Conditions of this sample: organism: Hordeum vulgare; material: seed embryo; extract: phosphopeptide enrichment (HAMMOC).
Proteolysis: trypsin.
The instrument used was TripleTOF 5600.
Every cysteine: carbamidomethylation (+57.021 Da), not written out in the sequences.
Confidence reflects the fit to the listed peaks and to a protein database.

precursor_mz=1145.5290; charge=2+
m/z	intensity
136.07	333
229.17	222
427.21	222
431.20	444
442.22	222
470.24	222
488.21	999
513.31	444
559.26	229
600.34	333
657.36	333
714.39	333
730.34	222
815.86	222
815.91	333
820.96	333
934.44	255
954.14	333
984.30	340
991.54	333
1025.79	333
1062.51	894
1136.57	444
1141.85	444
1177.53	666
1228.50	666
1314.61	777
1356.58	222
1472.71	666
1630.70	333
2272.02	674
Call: [Gln->pyro-Glu]-QVGYGATGTGTHDAGGYGGSGIAPR
Confidence: 0.90
PTMs: cyclisation to pyroglutamate on the N-terminus
Elemental formula: C97H144N30O35
Calculated mass: 2289.0410 Da
Explained intensity: 47%
Measured neutral mass: 2289.043 Da
Fragment assignments: b5 = 488.21, y12 = 1062.51, y14 = 1314.61, y16 = 1472.71, b4 = 431.20, y5 = 513.31, Y immonium = 136.07, y6 = 600.34, y7 = 657.36, y8 = 714.39, b6 = 559.26, b15 = 1356.58